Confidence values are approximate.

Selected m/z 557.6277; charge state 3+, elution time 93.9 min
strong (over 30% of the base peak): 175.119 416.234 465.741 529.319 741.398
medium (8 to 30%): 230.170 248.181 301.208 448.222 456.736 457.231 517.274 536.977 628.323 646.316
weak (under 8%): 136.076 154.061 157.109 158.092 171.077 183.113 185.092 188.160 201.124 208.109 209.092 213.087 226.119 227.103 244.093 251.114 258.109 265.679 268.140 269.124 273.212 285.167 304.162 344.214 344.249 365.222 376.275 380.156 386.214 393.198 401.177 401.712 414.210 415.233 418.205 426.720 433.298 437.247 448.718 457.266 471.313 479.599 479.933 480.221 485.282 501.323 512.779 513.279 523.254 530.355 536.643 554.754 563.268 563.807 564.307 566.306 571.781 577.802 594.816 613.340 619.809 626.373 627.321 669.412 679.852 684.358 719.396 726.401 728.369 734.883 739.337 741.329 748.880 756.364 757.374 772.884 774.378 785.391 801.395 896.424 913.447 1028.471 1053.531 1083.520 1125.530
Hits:
1) [+229.1629]-ADLPDQREVNER (confidence 99%)
Mods: a TMT 6/10/11-plex tag on the N-terminus
Bonds covered: 11 of 11
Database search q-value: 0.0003
Taxon: Homo sapiens
Neutral mass: 1669.861 Da
Peak assignments: 157.11 y1-H2O, 158.09 y1-NH3, 175.12 y1, 185.09 int PD-CO, 213.09 int PD, 230.17 whole tag, 244.09 int DQ, 273.21 a1, 285.17 int QR, 301.21 b1, 304.16 y2, 393.20 y6-NH3²⁺, 401.18 y3-NH3, 401.71 y6²⁺, 414.21 int QRE, 416.23 b2, 418.21 y3, 456.74 y7-H2O²⁺, 457.23 y7-NH3²⁺, 465.74 y7²⁺, 501.32 a3, 513.28 b7²⁺, 517.27 y4, 523.25 y8²⁺, 529.32 b3, 563.27 y9-NH3²⁺, 571.78 y9²⁺, 577.80 b8²⁺, 619.81 y10-NH3²⁺, 626.37 b4, 628.32 y10²⁺, 646.32 y5, 684.36 b10²⁺, 741.40 b5, 748.88 b11²⁺, 785.39 y6-NH3, 913.45 y7-NH3, 1028.47 y8-NH3, 1125.53 y9-NH3

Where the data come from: Sample organism: Homo sapiens. Sample details: material: lung tissue; clinical group: never-smoker lung adenocarcinoma without EGFR or ALK alteration; extract: tryptic peptides, high-pH reversed-phase fraction, global proteome; fraction: 8. For digestion, trypsin was used. The mass spectrometer used was Q Exactive, with HCD as the fragmentation method.